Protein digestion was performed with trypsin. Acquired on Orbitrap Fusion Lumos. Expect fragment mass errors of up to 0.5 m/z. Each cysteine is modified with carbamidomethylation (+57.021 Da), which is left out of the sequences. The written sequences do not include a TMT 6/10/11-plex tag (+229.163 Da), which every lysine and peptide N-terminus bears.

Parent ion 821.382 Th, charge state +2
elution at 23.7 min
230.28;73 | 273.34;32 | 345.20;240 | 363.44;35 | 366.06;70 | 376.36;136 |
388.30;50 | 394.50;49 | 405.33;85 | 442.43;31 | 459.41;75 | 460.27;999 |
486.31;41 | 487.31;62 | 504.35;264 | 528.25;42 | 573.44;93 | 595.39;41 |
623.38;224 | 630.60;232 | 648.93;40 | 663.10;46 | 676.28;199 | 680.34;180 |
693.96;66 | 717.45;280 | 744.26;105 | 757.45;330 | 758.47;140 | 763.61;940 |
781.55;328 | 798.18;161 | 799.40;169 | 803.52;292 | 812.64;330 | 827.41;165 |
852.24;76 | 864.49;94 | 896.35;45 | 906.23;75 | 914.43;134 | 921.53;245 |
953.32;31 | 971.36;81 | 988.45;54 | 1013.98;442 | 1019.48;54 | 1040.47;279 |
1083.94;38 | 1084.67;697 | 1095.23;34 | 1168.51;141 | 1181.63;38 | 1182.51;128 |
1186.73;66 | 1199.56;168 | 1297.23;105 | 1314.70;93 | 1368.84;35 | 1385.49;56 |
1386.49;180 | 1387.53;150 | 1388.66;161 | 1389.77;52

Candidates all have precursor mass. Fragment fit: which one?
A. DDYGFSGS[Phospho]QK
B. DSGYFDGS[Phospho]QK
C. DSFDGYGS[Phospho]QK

DDYGFSGS[Phospho]QK, listed as A.

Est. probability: 0.98
Peaks accounted for:
  460.27 b2
  1084.67 y8-98
  812.64 precursor-18(2+)
  717.45 y5-98
  1040.47 b8-98
  504.35 y2
  921.53 y7-98
  345.20 b1
  623.38 b3
  680.34 b4
  799.40 a5
  1199.56 y9-98
  827.41 b5
  1168.51 b9-98
  376.36 y1
  914.43 b6
  1182.51 y8
  864.49 y6-98
  573.44 y3-98
  971.36 b7
  487.31 y2-17
  1019.48 y7
  896.35 b6-18
  486.31 y2-18
  595.39 a3
  953.32 b7-18